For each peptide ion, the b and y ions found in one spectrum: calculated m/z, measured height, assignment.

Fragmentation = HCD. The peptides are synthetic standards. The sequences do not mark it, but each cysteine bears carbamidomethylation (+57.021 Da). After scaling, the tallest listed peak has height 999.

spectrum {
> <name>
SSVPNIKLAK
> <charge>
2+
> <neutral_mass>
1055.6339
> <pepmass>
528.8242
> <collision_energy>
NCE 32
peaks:
147.11 = 98 (y1)
175.07 = 135 (b2)
218.15 = 35 (y2)
274.14 = 27 (b3)
331.23 = 26 (y3)
392.26 = 658 (y7(2+))
441.79 = 75 (y8(2+))
459.33 = 54 (y4)
572.41 = 49 (y5)
686.46 = 77 (y6)
783.51 = 999 (y7)
839.50 = 10 (b8)
882.58 = 40 (y8)
910.54 = 12 (b9)
}

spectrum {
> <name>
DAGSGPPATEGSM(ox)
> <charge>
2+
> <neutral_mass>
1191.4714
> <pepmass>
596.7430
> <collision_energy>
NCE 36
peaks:
166.05 = 999 (y1)
187.07 = 381 (b2)
244.09 = 276 (b3)
253.09 = 398 (y2)
310.11 = 307 (y3)
331.12 = 90 (b4)
388.15 = 84 (b5)
439.15 = 80 (y4)
485.20 = 33 (b6)
540.20 = 123 (y5)
582.25 = 21 (b7)
611.23 = 37 (y6)
653.29 = 44 (b8)
708.29 = 100 (y7)
754.34 = 27 (b9)
805.34 = 176 (y8)
862.36 = 58 (y9)
883.38 = 10 (b10)
940.40 = 8 (b11)
949.39 = 6 (y10)
1006.41 = 8 (y11)
1027.43 = 6 (b12)
}

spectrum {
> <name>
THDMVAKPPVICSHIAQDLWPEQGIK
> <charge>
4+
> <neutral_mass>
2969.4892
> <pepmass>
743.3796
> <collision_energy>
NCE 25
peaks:
147.11 = 58 (y1)
239.11 = 449 (b2)
317.22 = 29 (y3)
336.19 = 172 (y6(2+))
354.14 = 138 (b3)
429.23 = 67 (y7(2+))
440.72 = 153 (b8(2+))
445.28 = 46 (y4)
485.18 = 85 (b4)
489.25 = 33 (b9(2+))
525.26 = 155 (b14(3+))
538.78 = 46 (b10(2+))
543.28 = 19 (y9(2+))
562.95 = 92 (b15(3+))
574.32 = 35 (y5)
584.25 = 170 (b5)
586.63 = 128 (b16(3+))
607.31 = 16 (y10(2+))
629.32 = 128 (b17(3+))
642.83 = 15 (y11(2+))
655.29 = 202 (b6)
667.66 = 586 (b18(3+))
671.37 = 999 (y6)
675.34 = 18 (b12(2+))
705.36 = 247 (b19(3+))
718.85 = 82 (b13(2+))
730.05 = 599 (y19(3+))
767.38 = 167 (b20(3+))
783.38 = 180 (b7)
787.38 = 137 (b14(2+))
796.42 = 21 (y21(3+))
829.45 = 38 (y22(3+))
843.93 = 44 (b15(2+))
857.45 = 344 (y7)
873.13 = 46 (y23(3+))
879.44 = 65 (b16(2+))
880.43 = 39 (b8)
891.44 = 48 (y15(2+))
904.44 = 46 (b24(3+))
911.47 = 249 (y24(3+))
970.54 = 83 (y8)
1000.99 = 108 (b18(2+))
1046.04 = 137 (y18(2+))
1057.53 = 245 (b19(2+))
1085.56 = 113 (y9)
1094.56 = 188 (y19(2+))
1150.57 = 48 (b20(2+))
1213.62 = 64 (y10)
1284.66 = 99 (y11)
}

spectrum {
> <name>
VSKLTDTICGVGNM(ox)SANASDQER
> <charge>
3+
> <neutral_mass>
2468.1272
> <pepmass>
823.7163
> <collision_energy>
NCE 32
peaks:
175.12 = 288 (y1)
304.16 = 71 (y2)
315.20 = 89 (b3)
428.29 = 228 (b4)
432.22 = 390 (y3)
547.25 = 251 (y4)
634.28 = 615 (y5)
644.36 = 108 (b6)
705.32 = 588 (y6)
819.36 = 999 (y7)
858.49 = 182 (b8)
890.40 = 577 (y8)
977.43 = 739 (y9)
1075.55 = 161 (b10)
1124.46 = 142 (y10)
1295.53 = 247 (y12)
}

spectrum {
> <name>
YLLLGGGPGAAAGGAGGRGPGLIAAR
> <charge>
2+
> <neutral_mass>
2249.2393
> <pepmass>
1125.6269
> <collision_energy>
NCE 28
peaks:
175.12 = 877 (y1)
277.15 = 552 (b2)
317.19 = 164 (y3)
390.24 = 578 (b3)
430.28 = 210 (y4)
697.44 = 278 (y7)
754.46 = 999 (y8)
788.94 = 389 (y19(2+))
817.45 = 404 (y20(2+))
845.96 = 233 (y21(2+))
874.47 = 408 (y22(2+))
931.01 = 260 (y23(2+))
967.53 = 242 (b23(2+))
970.54 = 291 (b11)
1496.80 = 272 (b18)
}

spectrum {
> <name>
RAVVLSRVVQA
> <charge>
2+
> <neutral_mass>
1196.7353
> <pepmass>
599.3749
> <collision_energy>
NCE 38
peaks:
218.11 = 455 (y2)
270.19 = 91 (b5(2+))
313.70 = 64 (b6(2+))
317.18 = 119 (y3)
327.21 = 172 (b3)
391.75 = 999 (b7(2+))
426.28 = 437 (b4)
441.29 = 190 (b8(2+))
490.82 = 419 (b9(2+))
539.37 = 687 (b5)
554.85 = 580 (b10(2+))
572.35 = 84 (y5)
626.40 = 257 (b6)
659.38 = 284 (y6)
772.47 = 456 (y7)
782.50 = 46 (b7)
871.54 = 622 (y8)
970.60 = 804 (y9)
1041.64 = 888 (y10)
}

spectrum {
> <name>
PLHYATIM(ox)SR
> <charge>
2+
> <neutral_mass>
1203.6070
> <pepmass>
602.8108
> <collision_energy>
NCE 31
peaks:
175.12 = 126 (y1)
211.14 = 42 (b2)
262.15 = 12 (y2)
348.20 = 281 (b3)
409.19 = 17 (y3)
497.74 = 999 (y8(2+))
511.27 = 71 (b4)
554.28 = 91 (y9(2+))
582.30 = 52 (b5)
623.32 = 157 (y5)
694.36 = 463 (y6)
857.42 = 636 (y7)
994.48 = 148 (y8)
}

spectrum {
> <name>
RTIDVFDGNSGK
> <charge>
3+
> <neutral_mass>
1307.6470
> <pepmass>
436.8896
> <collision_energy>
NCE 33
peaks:
147.11 = 279 (y1)
186.12 = 41 (b3(2+))
204.13 = 114 (y2)
291.17 = 91 (y3)
371.24 = 65 (b3)
405.21 = 25 (y4)
462.23 = 193 (y5)
486.27 = 999 (b4)
577.26 = 319 (y6)
585.34 = 335 (b5)
724.33 = 122 (y7)
}

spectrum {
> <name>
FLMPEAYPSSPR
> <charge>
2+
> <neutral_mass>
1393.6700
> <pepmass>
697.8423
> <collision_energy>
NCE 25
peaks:
175.12 = 4 (y1)
261.16 = 598 (b2)
272.17 = 10 (y2)
359.20 = 5 (y3)
392.20 = 83 (b3)
446.24 = 9 (y4)
453.72 = 3 (y8(2+))
489.25 = 4 (b4)
502.25 = 999 (y9(2+))
543.29 = 230 (y5)
567.77 = 501 (y10(2+))
618.30 = 6 (b5)
624.31 = 2 (y11(2+))
689.33 = 25 (b6)
706.35 = 100 (y6)
777.39 = 92 (y7)
852.40 = 27 (b7)
906.43 = 48 (y8)
1003.48 = 803 (y9)
1123.51 = 2 (b10)
1134.52 = 108 (y10)
1247.61 = 3 (y11)
}

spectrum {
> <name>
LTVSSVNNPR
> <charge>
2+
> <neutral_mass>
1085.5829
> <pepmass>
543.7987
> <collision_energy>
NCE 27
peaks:
175.12 = 12 (y1)
215.14 = 527 (b2)
272.17 = 138 (y2)
300.17 = 4 (y5(2+))
314.21 = 28 (b3)
343.68 = 21 (y6(2+))
386.21 = 59 (y3)
387.20 = 47 (y7(2+))
401.24 = 63 (b4)
436.73 = 195 (y8(2+))
487.26 = 48 (y9(2+))
488.27 = 11 (b5)
500.26 = 252 (y4)
587.34 = 5 (b6)
599.33 = 192 (y5)
686.36 = 400 (y6)
701.38 = 4 (b7)
773.39 = 999 (y7)
815.43 = 6 (b8)
872.46 = 579 (y8)
973.51 = 90 (y9)
}

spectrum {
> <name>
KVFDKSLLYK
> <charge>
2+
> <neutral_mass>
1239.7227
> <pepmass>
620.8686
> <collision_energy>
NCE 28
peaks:
147.11 = 655 (y1)
228.17 = 128 (b2)
310.18 = 495 (y2)
423.26 = 50 (y3)
490.27 = 110 (b4)
507.29 = 171 (y8(2+))
547.82 = 49 (b9(2+))
618.36 = 70 (b5)
623.38 = 129 (y5)
751.47 = 234 (y6)
866.50 = 205 (y7)
931.56 = 199 (b8)
1013.57 = 999 (y8)
1094.62 = 198 (b9)
1112.64 = 451 (y9)
}

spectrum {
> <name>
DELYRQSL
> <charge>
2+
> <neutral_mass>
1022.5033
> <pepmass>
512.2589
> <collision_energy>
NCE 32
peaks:
132.10 = 91 (y1)
219.13 = 71 (y2)
245.08 = 716 (b2)
347.19 = 15 (y3)
358.16 = 53 (b3)
390.22 = 36 (y6(2+))
446.71 = 5 (b7(2+))
503.29 = 265 (y4)
521.22 = 5 (b4)
666.36 = 999 (y5)
677.33 = 72 (b5)
779.44 = 834 (y6)
805.38 = 68 (b6)
892.42 = 60 (b7)
908.48 = 17 (y7)
}